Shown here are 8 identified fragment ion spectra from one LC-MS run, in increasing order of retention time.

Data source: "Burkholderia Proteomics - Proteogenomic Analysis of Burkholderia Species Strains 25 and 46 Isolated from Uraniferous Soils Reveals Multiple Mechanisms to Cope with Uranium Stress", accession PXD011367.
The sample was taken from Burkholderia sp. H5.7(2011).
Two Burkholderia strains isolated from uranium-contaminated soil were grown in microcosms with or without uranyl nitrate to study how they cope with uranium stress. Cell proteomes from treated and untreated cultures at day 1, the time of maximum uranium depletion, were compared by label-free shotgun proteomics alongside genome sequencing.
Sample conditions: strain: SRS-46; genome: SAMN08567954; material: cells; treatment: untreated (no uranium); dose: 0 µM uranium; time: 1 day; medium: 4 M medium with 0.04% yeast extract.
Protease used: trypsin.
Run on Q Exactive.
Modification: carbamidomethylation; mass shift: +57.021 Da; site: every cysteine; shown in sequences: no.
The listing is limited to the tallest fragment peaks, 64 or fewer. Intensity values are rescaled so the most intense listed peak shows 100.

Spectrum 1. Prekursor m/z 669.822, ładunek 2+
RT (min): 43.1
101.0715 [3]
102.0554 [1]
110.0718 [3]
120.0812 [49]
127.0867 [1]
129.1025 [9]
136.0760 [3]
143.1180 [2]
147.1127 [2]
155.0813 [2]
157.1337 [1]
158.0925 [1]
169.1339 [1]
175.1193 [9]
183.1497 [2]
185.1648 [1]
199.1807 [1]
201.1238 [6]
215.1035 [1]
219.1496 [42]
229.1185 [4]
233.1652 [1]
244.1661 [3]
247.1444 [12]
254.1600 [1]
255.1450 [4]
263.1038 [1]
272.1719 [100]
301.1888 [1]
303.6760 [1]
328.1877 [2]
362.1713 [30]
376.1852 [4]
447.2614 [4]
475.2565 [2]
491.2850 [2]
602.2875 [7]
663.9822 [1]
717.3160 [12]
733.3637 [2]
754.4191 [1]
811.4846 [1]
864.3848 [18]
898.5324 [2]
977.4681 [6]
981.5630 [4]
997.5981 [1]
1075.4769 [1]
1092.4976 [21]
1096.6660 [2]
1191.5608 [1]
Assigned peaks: 175.1193 [y(1)] | 272.1719 [y(2)] | 602.2875 [y(5)] | 717.3160 [y(6)] | 864.3848 [y(7)] | 977.4681 [y(8)] | 1092.4976 [y(9)] | 1191.5608 [y(10)] | 247.1444 [b(2)] | 362.1713 [b(3)] | 475.2565 [b(4)] | 158.0925 [y(1)-NH3] | 254.1600 [y(2)-H2O] | 255.1450 [y(2)-NH3] | 1075.4769 [y(9)-NH3] | 219.1496 [a(2)] | 447.2614 [a(4)] | 201.1238 [int DL-CO] | 215.1035 [int VD] | 229.1185 [int DL] | 263.1038 [int FD] | 328.1877 [int VDL] | 376.1852 [int DLF] | 120.0812 [immonium F]
Top hit: FVDLFDTNDPR
Certainty: secure, 99%
PTMs: none
Monoisotopic mass: 1337.6252 Da
Share of listed intensity explained: 86%
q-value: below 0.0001
Observed mass: 1337.629 Da

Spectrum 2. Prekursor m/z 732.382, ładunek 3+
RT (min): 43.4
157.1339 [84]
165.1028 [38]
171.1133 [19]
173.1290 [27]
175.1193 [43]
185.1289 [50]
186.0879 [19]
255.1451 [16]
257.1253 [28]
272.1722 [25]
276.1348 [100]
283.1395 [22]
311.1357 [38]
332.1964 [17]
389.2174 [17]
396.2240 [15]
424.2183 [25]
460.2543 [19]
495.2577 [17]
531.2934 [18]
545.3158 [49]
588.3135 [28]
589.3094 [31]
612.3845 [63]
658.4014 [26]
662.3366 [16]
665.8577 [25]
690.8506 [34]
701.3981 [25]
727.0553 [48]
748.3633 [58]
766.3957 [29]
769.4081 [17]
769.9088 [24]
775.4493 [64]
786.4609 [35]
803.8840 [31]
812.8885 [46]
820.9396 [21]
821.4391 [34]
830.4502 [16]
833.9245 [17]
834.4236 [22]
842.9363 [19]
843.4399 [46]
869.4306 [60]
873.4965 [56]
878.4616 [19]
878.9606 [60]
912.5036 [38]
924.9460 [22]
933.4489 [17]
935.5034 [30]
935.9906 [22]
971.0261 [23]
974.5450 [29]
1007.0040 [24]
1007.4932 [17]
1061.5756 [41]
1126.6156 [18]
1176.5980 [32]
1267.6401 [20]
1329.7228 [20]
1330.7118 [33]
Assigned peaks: 175.1193 [y(1)] | 272.1722 [y(2)] | 612.3845 [y(6)] | 775.4493 [y(7)] | 912.5036 [y(8)] | 1329.7228 [y(12)] | 769.4081 [y(14)++] | 842.9363 [y(15)++] | 878.4616 [y(16)++] | 255.1451 [y(2)-NH3] | 834.4236 [y(15)-NH3++] | 769.9088 [y(14)++ isotope]
Top hit: (pyro)-QGSALAFAHGFNVHYGAVIPR
Certainty: probable, 90%
PTMs: cyclisation to pyroglutamate on the N-terminus
Monoisotopic mass: 2194.1072 Da
Share of listed intensity explained: 18%
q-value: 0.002
Source protein: Ketol-acid reductoisomerase (NADP(+)) (ilvC, A0A102RJE1)
Protein positions: 99-119
Observed mass: 2194.124 Da
Looks chimeric with: AIFQLENGFDSTSGALGQGKR [z=3] - 185.1289 [b(2)] | 332.1964 [b(3)] | 460.2543 [b(4)] | 545.3158 [y(5)] | 658.4014 [y(6)] | 786.4609 [y(8)] | 873.4965 [y(9)] | 974.5450 [y(10)] | 1061.5756 [y(11)] | 1176.5980 [y(12)]

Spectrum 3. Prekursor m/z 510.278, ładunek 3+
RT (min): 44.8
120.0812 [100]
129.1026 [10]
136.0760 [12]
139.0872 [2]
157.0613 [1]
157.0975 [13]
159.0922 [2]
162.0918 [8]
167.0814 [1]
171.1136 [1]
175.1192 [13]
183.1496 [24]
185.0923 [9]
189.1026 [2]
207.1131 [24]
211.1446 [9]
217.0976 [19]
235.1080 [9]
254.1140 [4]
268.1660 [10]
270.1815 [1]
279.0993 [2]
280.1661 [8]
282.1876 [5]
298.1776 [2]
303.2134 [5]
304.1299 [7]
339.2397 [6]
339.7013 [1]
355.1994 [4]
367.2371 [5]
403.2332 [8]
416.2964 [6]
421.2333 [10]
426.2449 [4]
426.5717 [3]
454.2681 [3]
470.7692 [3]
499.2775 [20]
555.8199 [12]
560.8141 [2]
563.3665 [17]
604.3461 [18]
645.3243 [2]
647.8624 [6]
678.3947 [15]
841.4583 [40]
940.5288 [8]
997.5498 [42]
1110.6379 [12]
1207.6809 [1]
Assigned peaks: 175.1192 [y(1)] | 303.2134 [y(2)] | 416.2964 [y(3)] | 563.3665 [y(4)] | 282.1876 [y(4)++] | 678.3947 [y(5)] | 339.7013 [y(5)++] | 841.4583 [y(6)] | 421.2333 [y(6)++] | 940.5288 [y(7)] | 470.7692 [y(7)++] | 997.5498 [y(8)] | 499.2775 [y(8)++] | 1110.6379 [y(9)] | 555.8199 [y(9)++] | 1207.6809 [y(10)] | 604.3461 [y(10)++] | 403.2332 [y(10)+++] | 647.8624 [y(11)++] | 235.1080 [b(2)] | 217.0976 [b(2)-H2O] | 304.1299 [b(3)-H2O] | 207.1131 [a(2)] | 129.1026 [int GV-CO] | 157.0975 [int GV] | 167.0814 [int SP-H2O] | 171.1136 [int LG] | 183.1496 [int PL-CO] | 185.0923 [int SP] | 211.1446 [int PL] | 268.1660 [int PLG] | 270.1815 [int LGV] | 279.0993 [int YD] | 280.1661 [int SPL-H2O] | 298.1776 [int SPL] | 355.1994 [int SPLG] | 367.2371 [int PLGV] | 645.3243 [int PLGVYD] | 120.0812 [immonium F] | 136.0760 [immonium Y]
Top hit: FSSPLGVYDFIKR
Certainty: secure, 99%
PTMs: none
Monoisotopic mass: 1527.8086 Da
Share of listed intensity explained: 93%
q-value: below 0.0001
Observed mass: 1527.812 Da

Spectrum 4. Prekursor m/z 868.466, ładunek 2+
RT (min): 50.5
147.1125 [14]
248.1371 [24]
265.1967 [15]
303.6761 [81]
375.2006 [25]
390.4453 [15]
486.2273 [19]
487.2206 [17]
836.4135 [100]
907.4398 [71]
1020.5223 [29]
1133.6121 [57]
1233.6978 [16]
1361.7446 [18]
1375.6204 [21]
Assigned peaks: 147.1125 [y(1)] | 836.4135 [y(8)] | 907.4398 [y(9)] | 1020.5223 [y(10)] | 1133.6121 [y(11)] | 1361.7446 [y(13)] | 375.2006 [b(3)] | 486.2273 [b(4)-H2O] | 487.2206 [b(4)-NH3] | 248.1371 [a(2)]
Top hit: QFVEVLIAPSFTDAAK
Certainty: probable, 90%
PTMs: none
Monoisotopic mass: 1734.9192 Da
Share of listed intensity explained: 72%
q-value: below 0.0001
Observed mass: 1734.917 Da

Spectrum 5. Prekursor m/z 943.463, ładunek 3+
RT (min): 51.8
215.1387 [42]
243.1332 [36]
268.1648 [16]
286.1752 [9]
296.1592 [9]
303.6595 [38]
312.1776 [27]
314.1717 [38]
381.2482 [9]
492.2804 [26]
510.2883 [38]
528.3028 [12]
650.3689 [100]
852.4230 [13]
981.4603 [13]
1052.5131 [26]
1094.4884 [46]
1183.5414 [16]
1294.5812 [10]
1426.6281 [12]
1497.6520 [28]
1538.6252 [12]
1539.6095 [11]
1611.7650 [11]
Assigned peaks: 312.1776 [y(2)] | 650.3689 [y(6)] | 852.4230 [y(8)] | 981.4603 [y(9)] | 1052.5131 [y(10)] | 1183.5414 [y(11)] | 1426.6281 [y(13)] | 1497.6520 [y(14)] | 1094.4884 [y(20)++] | 243.1332 [b(2)] | 314.1717 [b(3)] | 528.3028 [b(5)] | 1294.5812 [y(12)-NH3] | 296.1592 [b(3)-H2O] | 510.2883 [b(5)-H2O] | 215.1387 [a(2)] | 286.1752 [a(3)]
Top hit: ELALTLPSETYLADQMAESDPAAVHR
Certainty: probable, 90%
PTMs: none
Monoisotopic mass: 2827.3698 Da
Share of listed intensity explained: 80%
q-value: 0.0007
Observed mass: 2827.367 Da

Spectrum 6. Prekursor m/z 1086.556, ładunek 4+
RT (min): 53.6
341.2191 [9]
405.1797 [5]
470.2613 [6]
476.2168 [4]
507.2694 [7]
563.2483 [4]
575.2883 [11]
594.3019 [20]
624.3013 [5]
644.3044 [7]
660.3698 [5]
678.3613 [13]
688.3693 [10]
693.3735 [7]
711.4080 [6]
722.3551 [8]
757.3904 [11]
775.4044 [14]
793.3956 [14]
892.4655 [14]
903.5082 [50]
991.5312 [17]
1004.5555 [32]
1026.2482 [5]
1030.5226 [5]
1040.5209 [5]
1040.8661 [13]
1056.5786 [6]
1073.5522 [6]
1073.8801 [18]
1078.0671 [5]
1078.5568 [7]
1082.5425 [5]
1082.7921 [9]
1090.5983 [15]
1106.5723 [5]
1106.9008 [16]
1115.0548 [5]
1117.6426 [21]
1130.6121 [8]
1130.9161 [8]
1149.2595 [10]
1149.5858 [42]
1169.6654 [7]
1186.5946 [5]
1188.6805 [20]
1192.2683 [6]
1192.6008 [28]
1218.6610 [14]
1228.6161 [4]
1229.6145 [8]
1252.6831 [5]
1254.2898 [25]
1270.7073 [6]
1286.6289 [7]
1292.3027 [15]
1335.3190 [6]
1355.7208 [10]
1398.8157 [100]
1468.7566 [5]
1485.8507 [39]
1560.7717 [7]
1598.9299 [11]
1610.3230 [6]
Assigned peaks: 722.3551 [y(6)] | 793.3956 [y(7)] | 892.4655 [y(8)] | 991.5312 [y(9)] | 1090.5983 [y(10)] | 1218.6610 [y(11)] | 1355.7208 [y(12)] | 678.3613 [y(12)++] | 1040.5209 [y(28)+++] | 1073.5522 [y(29)+++] | 1106.5723 [y(30)+++] | 1149.2595 [y(32)+++] | 1192.2683 [y(33)+++] | 341.2191 [b(3)] | 470.2613 [b(4)] | 1078.5568 [y(19)-H2O++] | 624.3013 [b(6)-NH3] | 1073.8801 [y(29)+++ isotope] | 1106.9008 [y(30)+++ isotope]
Top hit: LLNENGQEGAVVNASDVVFGRDYNEALIHQVVVAYQANAR
Certainty: probable, 90%
PTMs: none
Monoisotopic mass: 4342.1731 Da
Share of listed intensity explained: 24%
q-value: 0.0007
Source protein: Large ribosomal subunit protein uL4 (rplD, A0A095FSX4)
Protein positions: 5-44
Observed mass: 4342.195 Da

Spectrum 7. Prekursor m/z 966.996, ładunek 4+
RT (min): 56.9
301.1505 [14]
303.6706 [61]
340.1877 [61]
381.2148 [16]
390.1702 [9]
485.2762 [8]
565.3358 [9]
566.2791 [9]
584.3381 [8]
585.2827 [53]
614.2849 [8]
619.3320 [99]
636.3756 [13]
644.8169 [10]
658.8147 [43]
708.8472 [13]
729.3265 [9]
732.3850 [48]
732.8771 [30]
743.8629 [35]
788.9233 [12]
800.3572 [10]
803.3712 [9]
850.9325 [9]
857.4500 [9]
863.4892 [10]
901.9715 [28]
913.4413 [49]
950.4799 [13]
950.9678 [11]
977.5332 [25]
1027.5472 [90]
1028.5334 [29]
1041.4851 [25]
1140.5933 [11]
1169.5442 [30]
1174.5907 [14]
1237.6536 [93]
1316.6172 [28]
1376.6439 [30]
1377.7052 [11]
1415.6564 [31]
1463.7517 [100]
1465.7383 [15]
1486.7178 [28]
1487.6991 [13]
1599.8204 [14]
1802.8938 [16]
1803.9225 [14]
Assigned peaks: 381.2148 [y(3)] | 565.3358 [y(5)] | 636.3756 [y(6)] | 863.4892 [y(8)] | 977.5332 [y(9)] | 1140.5933 [y(10)] | 1237.6536 [y(11)] | 619.3320 [y(11)++] | 1463.7517 [y(13)] | 732.3850 [y(13)++] | 788.9233 [y(14)++] | 901.9715 [y(16)++] | 614.2849 [b(5)] | 729.3265 [b(6)] | 800.3572 [b(7)] | 913.4413 [b(8)] | 1041.4851 [b(9)] | 1169.5442 [b(10)] | 585.2827 [b(10)++] | 1316.6172 [b(11)] | 658.8147 [b(11)++] | 1486.7178 [b(13)] | 743.8629 [b(13)++] | 1599.8204 [b(14)] | 850.9325 [b(15)++] | 950.4799 [b(17)++] | 301.1505 [int TQA] | 340.1877 [int PEL] | 566.2791 [int PELPE]
Top hit: LNRDDDAIQQFVAITQAYPELPEPYNNLAALYAK
Certainty: secure, 99%
PTMs: none
Monoisotopic mass: 3863.9370 Da
Share of listed intensity explained: 68%
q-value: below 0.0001
Observed mass: 3863.955 Da

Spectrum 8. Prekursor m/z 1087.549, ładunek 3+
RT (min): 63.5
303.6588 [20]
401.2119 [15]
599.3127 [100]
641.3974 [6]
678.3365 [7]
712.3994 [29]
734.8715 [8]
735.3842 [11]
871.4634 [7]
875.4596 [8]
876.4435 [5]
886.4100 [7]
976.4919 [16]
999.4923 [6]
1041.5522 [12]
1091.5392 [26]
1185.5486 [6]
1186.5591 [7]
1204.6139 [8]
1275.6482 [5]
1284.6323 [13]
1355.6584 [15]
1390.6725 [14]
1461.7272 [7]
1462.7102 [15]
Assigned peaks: 401.2119 [y(3)] | 599.3127 [y(5)] | 712.3994 [y(6)] | 875.4596 [y(7)] | 976.4919 [y(8)] | 1091.5392 [y(9)] | 1204.6139 [y(10)] | 1275.6482 [y(11)] | 1390.6725 [y(12)] | 1461.7272 [y(13)] | 886.4100 [b(9)] | 999.4923 [b(10)] | 1185.5486 [b(12)] | 1284.6323 [b(13)] | 1355.6584 [b(14)] | 1186.5591 [b(12) isotope]
Top hit: LALEGDTGELGEVAIMSLADALDTYIPTPER
Certainty: secure, 99%
PTMs: none
Monoisotopic mass: 3259.6170 Da
Share of listed intensity explained: 76%
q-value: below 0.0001
Source protein: Elongation factor Tu (tuf, P33167)
Protein positions: 177-207
Observed mass: 3259.625 Da